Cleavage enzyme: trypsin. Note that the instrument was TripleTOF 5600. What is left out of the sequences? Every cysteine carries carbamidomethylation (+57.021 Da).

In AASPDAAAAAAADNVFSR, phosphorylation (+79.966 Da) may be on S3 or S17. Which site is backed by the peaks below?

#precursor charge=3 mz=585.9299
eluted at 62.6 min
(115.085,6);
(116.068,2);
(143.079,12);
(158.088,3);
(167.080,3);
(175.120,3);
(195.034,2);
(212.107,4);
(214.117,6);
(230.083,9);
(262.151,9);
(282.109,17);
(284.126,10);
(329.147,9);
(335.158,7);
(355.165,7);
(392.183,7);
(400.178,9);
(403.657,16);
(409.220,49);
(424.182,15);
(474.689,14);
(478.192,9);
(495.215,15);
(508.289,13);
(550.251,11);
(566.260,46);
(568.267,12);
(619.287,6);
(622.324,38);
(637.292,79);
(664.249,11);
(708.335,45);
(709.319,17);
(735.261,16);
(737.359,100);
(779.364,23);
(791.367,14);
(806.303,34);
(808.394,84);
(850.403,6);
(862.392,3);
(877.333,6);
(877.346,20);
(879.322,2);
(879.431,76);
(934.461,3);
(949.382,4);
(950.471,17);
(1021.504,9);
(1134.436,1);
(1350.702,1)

A fit to y6 at 737.359, y7 at 808.394 and y8 at 879.431 is obtained with S3 and not with S17. S3 is the site: AAS(ph)PDAAAAAAADNVFSR.

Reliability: 0.99
Interpreted peaks: y6 737.359, y7 808.394, b8-H3PO4 637.292, y8 879.431, y3 409.220, b7-H3PO4 566.260, b9-H3PO4 708.335, y5 622.324, b9 806.303, b10-H3PO4 779.364, b10 877.346, y9 950.471, b8 735.261, b6-H3PO4 495.215, b5-H3PO4 424.182, y7-NH3 791.367, y4 508.289, int(PDA) 284.126, y2 262.151, int(DNV) 329.147, y10 1021.504, int(NV) 214.117, b11-H3PO4 850.403, a2 115.085, y1 175.120, b13 1134.436